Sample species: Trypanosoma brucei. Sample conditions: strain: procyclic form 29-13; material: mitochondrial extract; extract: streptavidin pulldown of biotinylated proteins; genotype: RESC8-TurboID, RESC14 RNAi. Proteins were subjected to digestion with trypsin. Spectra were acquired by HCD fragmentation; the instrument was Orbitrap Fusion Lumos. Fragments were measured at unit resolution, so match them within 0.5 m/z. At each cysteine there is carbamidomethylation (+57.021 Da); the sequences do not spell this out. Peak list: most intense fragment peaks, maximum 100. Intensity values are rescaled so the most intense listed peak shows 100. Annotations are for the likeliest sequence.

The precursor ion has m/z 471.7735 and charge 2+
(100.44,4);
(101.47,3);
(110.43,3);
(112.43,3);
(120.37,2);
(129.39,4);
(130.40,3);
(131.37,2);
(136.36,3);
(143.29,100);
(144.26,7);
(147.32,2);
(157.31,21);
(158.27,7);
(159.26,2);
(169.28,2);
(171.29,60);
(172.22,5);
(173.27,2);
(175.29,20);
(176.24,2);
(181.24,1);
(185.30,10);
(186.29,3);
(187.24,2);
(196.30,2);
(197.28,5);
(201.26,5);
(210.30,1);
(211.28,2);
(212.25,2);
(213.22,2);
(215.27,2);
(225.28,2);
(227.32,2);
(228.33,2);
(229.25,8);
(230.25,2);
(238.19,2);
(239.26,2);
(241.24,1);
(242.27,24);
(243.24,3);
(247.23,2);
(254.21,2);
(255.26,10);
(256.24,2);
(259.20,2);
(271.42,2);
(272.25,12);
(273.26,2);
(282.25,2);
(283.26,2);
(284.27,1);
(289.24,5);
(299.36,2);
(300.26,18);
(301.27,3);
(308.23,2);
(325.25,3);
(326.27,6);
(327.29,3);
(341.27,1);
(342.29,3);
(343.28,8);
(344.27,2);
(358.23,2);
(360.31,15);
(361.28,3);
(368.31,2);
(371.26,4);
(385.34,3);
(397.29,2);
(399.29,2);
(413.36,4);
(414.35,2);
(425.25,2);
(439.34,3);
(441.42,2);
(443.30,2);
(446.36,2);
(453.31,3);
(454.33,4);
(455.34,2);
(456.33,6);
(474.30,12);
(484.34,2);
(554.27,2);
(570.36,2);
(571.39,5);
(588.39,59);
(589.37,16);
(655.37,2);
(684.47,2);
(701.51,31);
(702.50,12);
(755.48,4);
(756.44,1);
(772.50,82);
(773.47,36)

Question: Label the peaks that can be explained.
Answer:
y1 +R	175.29
y2 +N	289.24
y3 +A	360.31
y5 +DL	588.39
y6 +L	701.51
y7 +A	772.50
b2 +AV	171.29
b3 +A	242.27
y1-H2O	157.31
y2-NH3	272.25
y3-NH3	343.28
y4-NH3	456.33
y5-NH3	571.39
y7-NH3	755.48
a2	143.29
y3 isotope	361.28
y5 isotope	589.37
y6 isotope	702.50
y7-NH3 isotope	756.44
y7 isotope	773.47

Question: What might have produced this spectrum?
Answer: {"AVALDLANR": "99%"}